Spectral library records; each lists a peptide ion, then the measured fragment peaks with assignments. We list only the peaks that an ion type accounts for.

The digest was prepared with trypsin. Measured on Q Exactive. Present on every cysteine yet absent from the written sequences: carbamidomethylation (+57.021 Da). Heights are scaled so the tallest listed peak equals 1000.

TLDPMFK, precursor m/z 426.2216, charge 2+
-----
• 104.054   140 imm. M
• 120.081   147 imm. F
• 129.103   242 y(1)-H2O
• 130.087   76 y(1)-NH3
• 147.114   169 y(1)
• 185.092   36 int. DP-CO
• 187.145   1000 a(2)
• 201.106   101 int. PM-CO
• 213.088   97 int. DP
• 215.140   94 b(2)
• 229.101   190 int. PM
• 276.172   48 y(2)-H2O
• 294.182   365 y(2)
• 344.129   84 int. DPM
• 376.171   61 int. PMF
• 522.277   354 y(4)
• 637.307   35 y(5)
-----
How sure: 95%

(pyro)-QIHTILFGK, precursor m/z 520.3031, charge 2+
-----
• 110.072   304 imm. H
• 120.082   1000 imm. F
• 129.103   337 y(1)-H2O
• 130.087   146 y(1)-NH3
• 147.113   221 y(1)
• 204.135   163 y(2)
• 318.180   106 int. LFG
• 334.189   71 a(3)
• 351.204   88 y(3)
• 362.184   110 b(3)
• 445.220   78 b(4)-H2O
• 463.230   118 b(4)
• 558.306   80 b(5)-H2O
• 576.315   69 b(5)
-----
How sure: 99%

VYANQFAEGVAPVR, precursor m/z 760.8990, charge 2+
-----
• 101.071   79 imm. Q
• 120.081   81 imm. F
• 136.076   1000 imm. Y
• 169.098   42 int. AP
• 169.134   67 int. PV-CO
• 175.120   251 y(1)
• 186.088   84 int. AN
• 197.129   71 int. PV
• 207.113   66 int. YA-CO
• 235.110   70 int. YA
• 235.144   741 a(2)
• 243.109   157 int. NQ
• 263.140   399 b(2)
• 314.146   97 int. ANQ
• 334.177   96 b(3)
• 349.151   71 int. YAN
• 354.214   272 y(3)-NH3
• 371.241   314 y(3)
• 390.177   48 int. NQF
• 425.251   70 y(4)-NH3
• 442.278   322 y(4)
• 448.220   53 b(4)
• 541.348   47 y(5)
• 598.368   630 y(6)
• 709.399   61 y(7)-H2O
• 727.412   375 y(7)
• 798.451   841 y(8)
• 945.517   825 y(9)
• 1056.553   131 y(10)-NH3
• 1073.580   229 y(10)
• 1187.625   176 y(11)
• 1241.622   84 y(12)-NH3
• 1258.656   477 y(12)
-----
How sure: 99%